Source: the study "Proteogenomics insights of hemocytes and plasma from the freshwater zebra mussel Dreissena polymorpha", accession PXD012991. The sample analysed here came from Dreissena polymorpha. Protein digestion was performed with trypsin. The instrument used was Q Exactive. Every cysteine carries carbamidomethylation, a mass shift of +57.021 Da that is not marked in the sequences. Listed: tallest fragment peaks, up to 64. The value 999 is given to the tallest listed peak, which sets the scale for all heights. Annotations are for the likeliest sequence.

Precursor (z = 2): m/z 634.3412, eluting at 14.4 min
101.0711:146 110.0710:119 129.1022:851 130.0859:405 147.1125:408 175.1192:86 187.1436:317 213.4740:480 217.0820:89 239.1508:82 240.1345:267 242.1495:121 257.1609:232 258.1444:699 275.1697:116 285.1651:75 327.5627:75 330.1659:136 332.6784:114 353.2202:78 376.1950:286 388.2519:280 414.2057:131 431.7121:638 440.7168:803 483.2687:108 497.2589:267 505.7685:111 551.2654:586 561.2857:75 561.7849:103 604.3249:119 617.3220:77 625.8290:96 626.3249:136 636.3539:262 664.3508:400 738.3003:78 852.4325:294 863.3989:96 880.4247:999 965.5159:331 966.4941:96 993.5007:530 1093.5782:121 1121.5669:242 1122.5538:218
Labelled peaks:
Q immonium	101.0711
H immonium	110.0710
y1-H2O	129.1022
y1-NH3	130.0859
y1	147.1125
internal-SE	217.0820
internal-LQ	242.1495
y2-H2O	257.1609
y2-NH3	258.1444
y2	275.1697
b2	285.1651
internal-ISE	330.1659
b5(2+)	332.6784
b6(2+)	376.1950
y3	388.2519
b3	414.2057
b7-H2O(2+)	431.7121
b7(2+)	440.7168
b8(2+)	497.2589
b4	551.2654
b9(2+)	561.2857
b9(2+) isotope	561.7849
y5	604.3249
p-NH3(2+)	625.8290
p-NH3(2+) isotope	626.3249
a5	636.3539
b5	664.3508
a7	852.4325
b7-NH3	863.3989
b7	880.4247
a8	965.5159
y8-NH3	966.4941
b8	993.5007
b9	1121.5669
Match: RQEHISELQK (high)
Molecular formula: C53H90N18O18
Calculated mass: 1266.6680 Da
Mass error: -0.2 ppm
Intensity explained: 83%
Backbone bonds with an ion: 8 of 9
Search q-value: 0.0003
From protein: Septin (DPMN_159526, A0A9D4IMX2)
Position in protein: 346-355
Organism: Dreissena polymorpha
Precursor neutral mass: 1266.668 Da
Residues the ladder does not order: R1-Q2